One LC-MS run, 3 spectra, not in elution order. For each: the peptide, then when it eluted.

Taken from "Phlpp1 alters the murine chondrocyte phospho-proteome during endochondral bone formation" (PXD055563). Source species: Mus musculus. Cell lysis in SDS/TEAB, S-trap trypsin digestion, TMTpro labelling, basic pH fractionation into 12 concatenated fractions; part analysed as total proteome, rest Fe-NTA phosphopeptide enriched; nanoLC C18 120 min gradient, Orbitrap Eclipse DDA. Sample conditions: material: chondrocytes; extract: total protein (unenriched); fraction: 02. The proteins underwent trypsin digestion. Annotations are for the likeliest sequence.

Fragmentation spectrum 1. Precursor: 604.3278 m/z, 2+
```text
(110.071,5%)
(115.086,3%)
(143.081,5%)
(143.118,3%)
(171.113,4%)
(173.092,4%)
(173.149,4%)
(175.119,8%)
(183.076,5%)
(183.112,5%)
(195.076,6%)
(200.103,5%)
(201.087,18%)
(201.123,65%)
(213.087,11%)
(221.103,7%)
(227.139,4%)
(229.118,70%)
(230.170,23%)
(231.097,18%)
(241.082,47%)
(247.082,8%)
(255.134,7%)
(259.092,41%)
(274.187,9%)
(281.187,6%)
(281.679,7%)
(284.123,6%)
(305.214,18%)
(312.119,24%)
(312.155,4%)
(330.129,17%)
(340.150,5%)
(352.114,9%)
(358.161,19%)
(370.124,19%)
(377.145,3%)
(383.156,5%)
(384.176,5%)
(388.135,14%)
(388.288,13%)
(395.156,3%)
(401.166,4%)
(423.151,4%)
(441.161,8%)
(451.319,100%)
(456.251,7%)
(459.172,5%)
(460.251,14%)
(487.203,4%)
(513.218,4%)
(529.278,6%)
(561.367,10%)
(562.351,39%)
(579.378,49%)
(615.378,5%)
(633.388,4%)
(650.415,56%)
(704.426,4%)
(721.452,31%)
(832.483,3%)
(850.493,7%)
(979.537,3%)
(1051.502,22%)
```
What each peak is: y1 +K[TMTpro] 451.319 | y2 +Q 579.378 | y3 +A 650.415 | y4 +A 721.452 | y5 +E 850.493 | y6 +E 979.537 | b2 +VE 229.118 | b3 +E 358.161 | b4 +E 487.203 | y2-18 561.367 | y2-17 562.351 | y3-17 633.388 | y4-17 704.426 | y5-18 832.483 | b3-18 340.150 | a2 201.123 | int(AA-28) 115.086 | int(AA) 143.081 | int(EA-28) 173.092 | int(EA-18) 183.076 | int(AQ) 200.103 | int(EA) 201.087 | int(EE-28) 231.097 | int(EE-18) 241.082 | int(EE) 259.092 | int(EEA-18) 312.119 | int(EEA) 330.129 | int(EEE-18) 370.124 | int(EEE) 388.135 | int(EEAA) 401.166 | int(EEEA) 459.172 | intact tag 305.214
Best match: VEEEAAQK[TMTpro] (99%)
Eluted at 25.3 min

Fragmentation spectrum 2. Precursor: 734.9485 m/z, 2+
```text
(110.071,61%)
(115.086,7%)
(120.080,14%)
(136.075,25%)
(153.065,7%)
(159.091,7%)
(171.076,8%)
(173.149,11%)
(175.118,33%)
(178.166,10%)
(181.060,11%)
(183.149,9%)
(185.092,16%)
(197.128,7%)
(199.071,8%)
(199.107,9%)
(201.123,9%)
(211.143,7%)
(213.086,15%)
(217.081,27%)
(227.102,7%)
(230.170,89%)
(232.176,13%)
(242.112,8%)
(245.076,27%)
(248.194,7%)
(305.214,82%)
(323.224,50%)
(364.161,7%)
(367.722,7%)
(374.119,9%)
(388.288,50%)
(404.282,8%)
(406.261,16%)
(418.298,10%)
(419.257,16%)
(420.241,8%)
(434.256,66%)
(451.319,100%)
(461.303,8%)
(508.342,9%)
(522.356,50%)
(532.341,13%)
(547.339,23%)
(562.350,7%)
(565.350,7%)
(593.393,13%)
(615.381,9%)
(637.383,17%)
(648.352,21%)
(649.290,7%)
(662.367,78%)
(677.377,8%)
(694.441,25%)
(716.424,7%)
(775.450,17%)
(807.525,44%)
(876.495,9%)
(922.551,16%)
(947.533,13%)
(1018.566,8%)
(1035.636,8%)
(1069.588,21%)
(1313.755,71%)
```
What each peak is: y1 +K[TMTpro] 451.319 | y2 +A 522.356 | y3 +A 593.393 | y4 +T 694.441 | y5 +I 807.525 | y6 +N[Deamidated] 922.551 | y7 +L 1035.636 | b1 +[TMTpro]-E 434.256 | b2 +L 547.339 | b3 +N[Deamidated] 662.367 | b4 +I 775.450 | b5 +T 876.495 | b6 +A 947.533 | b7 +A 1018.566 | a1 406.261 | intact tag 305.214
Best match: [TMTpro]-ELN[Deamidated]ITAAK[TMTpro] (99%)
Eluted at 73.6 min

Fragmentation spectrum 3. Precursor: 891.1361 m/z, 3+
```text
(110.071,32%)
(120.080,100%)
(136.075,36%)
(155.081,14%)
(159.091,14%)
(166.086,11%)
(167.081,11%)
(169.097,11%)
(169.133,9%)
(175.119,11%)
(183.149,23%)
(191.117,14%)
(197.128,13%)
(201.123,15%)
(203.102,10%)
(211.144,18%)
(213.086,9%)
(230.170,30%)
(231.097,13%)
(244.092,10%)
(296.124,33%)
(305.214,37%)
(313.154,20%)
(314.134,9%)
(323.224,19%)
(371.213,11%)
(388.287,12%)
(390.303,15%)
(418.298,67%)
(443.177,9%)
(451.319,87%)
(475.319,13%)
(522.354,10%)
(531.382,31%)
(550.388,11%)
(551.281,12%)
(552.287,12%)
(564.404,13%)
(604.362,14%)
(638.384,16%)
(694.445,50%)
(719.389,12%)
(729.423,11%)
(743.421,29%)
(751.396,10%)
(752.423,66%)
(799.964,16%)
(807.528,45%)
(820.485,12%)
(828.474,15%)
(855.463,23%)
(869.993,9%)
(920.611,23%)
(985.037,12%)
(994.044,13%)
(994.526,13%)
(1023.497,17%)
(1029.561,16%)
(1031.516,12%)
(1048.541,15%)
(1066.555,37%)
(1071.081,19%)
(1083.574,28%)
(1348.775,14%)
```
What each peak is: y1 +F 166.086 | y2 +F 313.154 | b1 +[TMTpro]-I 418.298 | b2 +L 531.382 | b3 +Y 694.445 | b4 +L 807.528 | b5 +I 920.611 | b9 1348.775 | b10^2 +H 743.421 | b11^2 +L 799.964 | b12^2 +G 828.474 | b15^2 +TTE 994.044 | b16^2 +A 1029.561 | b13-18^2 869.993 | b15-18^2 985.037 | b17-18^2 1071.081 | a1 390.303 | int(TT) 203.102 | int(TE-18) 213.086 | int(TE) 231.097 | imm. H 110.071 | imm. F 120.080 | imm. Y 136.075 | intact tag 305.214
Best match: [TMTpro]-ILYLINQGEHLGTTEATEAFF (99%)
Eluted at 129.0 min